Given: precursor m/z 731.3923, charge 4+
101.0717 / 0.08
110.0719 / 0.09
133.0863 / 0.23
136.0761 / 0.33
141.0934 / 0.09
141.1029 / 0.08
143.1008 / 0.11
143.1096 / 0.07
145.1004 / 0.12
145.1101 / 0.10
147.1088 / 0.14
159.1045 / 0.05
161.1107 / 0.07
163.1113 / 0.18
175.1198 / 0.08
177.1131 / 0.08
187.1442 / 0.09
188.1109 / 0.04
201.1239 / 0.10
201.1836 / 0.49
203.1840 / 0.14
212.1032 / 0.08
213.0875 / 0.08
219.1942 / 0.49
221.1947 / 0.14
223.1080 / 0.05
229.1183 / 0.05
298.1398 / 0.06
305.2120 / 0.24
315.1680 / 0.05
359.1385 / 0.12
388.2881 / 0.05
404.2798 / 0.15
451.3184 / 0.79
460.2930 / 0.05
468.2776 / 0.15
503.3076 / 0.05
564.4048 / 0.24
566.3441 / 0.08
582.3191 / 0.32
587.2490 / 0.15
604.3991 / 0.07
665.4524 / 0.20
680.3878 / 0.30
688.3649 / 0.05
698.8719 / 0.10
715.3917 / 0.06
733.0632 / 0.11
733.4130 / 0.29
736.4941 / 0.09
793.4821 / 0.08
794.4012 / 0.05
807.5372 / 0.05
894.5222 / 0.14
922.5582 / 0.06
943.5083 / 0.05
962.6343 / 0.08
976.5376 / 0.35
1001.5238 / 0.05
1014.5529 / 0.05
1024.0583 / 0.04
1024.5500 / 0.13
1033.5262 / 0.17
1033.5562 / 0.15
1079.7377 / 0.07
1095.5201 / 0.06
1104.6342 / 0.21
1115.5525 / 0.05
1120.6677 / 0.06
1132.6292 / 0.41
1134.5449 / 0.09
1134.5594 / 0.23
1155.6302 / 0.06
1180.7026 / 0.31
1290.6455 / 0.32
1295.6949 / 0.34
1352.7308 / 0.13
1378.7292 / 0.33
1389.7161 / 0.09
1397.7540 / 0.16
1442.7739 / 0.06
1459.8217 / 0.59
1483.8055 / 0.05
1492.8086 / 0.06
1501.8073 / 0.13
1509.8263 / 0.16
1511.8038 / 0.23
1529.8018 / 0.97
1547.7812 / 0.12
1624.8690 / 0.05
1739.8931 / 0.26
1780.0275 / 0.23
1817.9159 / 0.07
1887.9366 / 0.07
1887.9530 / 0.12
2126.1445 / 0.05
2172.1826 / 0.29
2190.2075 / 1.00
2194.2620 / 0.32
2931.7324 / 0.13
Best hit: [iTRAQ8plex]-YNPDESSK[iTRAQ8plex]PNM[Oxidation]IDAATLK[iTRAQ8plex]
How sure: 80%
Not ruled out: [iTRAQ8plex]-YNPDESSK[iTRAQ8plex]P[Oxidation]NMIDAATLK[iTRAQ8plex] (prob. 15%)
Protein match: Fibrinogen gamma chain (FGG, P02679)
Residues: 94-111
Neutral mass: 2921.540 Da
Fragment annotation, taking the likeliest candidate: 451.3184: y1, 564.4048: y2, 665.4524: y3, 736.4941: y4, 807.5372: y5, 922.5582: y6, 468.2776: b1, 582.3191: b2, 794.4012: b4, 1529.8018: b8, 1887.9366: b11, 1511.8038: b8-H2O, 1501.8073: a8, 359.1385: internal PNM[Oxidation], 587.2490: internal PNM[Oxidation]ID, 136.0761: immonium Y, 305.2120: tag ion

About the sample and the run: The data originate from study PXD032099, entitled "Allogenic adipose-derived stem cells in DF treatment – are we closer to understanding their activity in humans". The sample originates from Homo sapiens. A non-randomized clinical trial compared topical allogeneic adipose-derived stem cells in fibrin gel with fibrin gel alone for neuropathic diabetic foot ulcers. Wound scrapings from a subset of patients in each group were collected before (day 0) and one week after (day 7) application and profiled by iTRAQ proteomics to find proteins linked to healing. Experimental condition: material: wound scraping; clinical group: neuropathic diabetic foot ulcer. Enzymatic digestion was performed using trypsin. The instrument used was Q Exactive. Processing: isotope clusters collapsed and converted to charge 1; other peaks left as measured.